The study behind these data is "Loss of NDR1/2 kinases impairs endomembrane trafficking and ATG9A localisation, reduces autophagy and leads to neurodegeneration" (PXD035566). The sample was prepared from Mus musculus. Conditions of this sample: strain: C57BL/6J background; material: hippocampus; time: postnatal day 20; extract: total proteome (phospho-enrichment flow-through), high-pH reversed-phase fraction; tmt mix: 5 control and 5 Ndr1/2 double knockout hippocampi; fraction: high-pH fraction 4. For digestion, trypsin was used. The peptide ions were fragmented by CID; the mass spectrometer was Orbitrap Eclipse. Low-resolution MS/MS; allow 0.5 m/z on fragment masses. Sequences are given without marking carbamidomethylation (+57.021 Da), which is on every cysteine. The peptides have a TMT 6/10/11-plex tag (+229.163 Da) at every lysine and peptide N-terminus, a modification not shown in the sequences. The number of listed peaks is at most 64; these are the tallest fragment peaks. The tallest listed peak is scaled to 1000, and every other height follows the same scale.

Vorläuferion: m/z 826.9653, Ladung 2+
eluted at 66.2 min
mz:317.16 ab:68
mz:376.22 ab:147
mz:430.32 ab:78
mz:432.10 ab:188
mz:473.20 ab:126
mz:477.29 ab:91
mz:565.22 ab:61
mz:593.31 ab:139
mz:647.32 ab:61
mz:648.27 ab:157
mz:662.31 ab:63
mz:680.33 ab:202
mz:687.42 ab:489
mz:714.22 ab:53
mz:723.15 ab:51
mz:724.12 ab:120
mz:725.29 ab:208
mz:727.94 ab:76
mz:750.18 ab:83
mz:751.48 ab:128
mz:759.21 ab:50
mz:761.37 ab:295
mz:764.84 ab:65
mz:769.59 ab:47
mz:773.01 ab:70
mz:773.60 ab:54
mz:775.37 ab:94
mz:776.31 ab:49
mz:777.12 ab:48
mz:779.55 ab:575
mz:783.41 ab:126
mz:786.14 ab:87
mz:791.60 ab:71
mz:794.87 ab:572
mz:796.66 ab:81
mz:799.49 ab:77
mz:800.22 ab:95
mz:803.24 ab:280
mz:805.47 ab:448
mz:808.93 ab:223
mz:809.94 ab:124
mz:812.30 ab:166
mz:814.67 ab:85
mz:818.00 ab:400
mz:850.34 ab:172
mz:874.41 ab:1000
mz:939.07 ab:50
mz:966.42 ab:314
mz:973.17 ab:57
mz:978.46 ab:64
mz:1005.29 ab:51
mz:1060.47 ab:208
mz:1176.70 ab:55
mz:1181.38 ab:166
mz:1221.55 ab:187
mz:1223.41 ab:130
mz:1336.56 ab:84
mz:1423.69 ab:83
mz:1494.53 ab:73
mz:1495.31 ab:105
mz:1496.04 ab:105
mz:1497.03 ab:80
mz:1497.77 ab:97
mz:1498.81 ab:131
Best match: SLYSVPEGQSK, 0.99
Precursor error: -1.6 ppm
Intensity explained: 35%
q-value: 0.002
Precursor neutral mass: 1651.916 Da
Termini: one end was not made by the enzyme
Residues whose order the peaks leave open: P6-E7, G8-S10
Fragment assignments: b1 at 317.16, y1 at 376.22, b2 at 430.32, a3 at 565.22, b3 at 593.31, y4 at 648.27, b4-H2O at 662.31, b4 at 680.33, b5-H2O at 761.37, b5 at 779.55, precursor-H2O 2+ at 818.00, y6 at 874.41, y8 at 1060.47, y10 at 1336.56